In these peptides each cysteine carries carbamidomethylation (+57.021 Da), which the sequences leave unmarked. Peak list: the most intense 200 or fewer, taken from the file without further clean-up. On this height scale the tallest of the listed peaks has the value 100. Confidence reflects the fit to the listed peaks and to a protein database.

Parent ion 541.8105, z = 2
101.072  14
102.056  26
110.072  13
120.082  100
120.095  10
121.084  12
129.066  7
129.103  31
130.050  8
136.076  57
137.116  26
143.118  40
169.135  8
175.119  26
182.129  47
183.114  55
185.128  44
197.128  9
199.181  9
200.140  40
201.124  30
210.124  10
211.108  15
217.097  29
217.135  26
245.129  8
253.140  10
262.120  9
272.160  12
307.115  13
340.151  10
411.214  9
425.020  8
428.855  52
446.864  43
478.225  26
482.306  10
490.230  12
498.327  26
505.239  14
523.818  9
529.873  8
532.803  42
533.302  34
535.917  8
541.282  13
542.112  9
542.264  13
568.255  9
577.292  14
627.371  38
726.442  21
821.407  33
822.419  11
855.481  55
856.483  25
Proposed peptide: QVEVELLSR[+10.0083] [secure, 99%]
Calculated mass: 1081.6007 Da
Mass error: +5.3 ppm
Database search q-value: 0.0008
Source protein: Ceramide synthase 2 (CERS2, Q96G23)
Protein positions: 97-105
Residues the ladder does not order: Q1-V2
Labelled peaks: y_1 = 185.13; y_2 = 272.16; y_4 = 498.33; y_5 = 627.37; y_6 = 726.44; y_7 = 855.48; b_2-18 = 210.12; b_2-17 = 211.11; b_3-17 = 340.15; a_1 = 101.07; a_2 = 200.14; p-18^2 = 532.80; imm E = 102.06; p-18^2 iso1 = 533.30; y_7 iso1 = 856.48

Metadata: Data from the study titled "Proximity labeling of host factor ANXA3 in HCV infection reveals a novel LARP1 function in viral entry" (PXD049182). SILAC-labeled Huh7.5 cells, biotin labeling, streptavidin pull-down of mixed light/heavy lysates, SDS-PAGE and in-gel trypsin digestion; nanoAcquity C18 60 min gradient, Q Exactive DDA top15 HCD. Recorded for this sample: organism: Homo sapiens; hepatitis C virus; strain: Huh7.5; material: cell lysate streptavidin pull-down; extract: biotinylated proteins, streptavidin enrichment, in-gel trypsin digest. The proteins had been digested by trypsin. Acquisition: HCD on Q Exactive.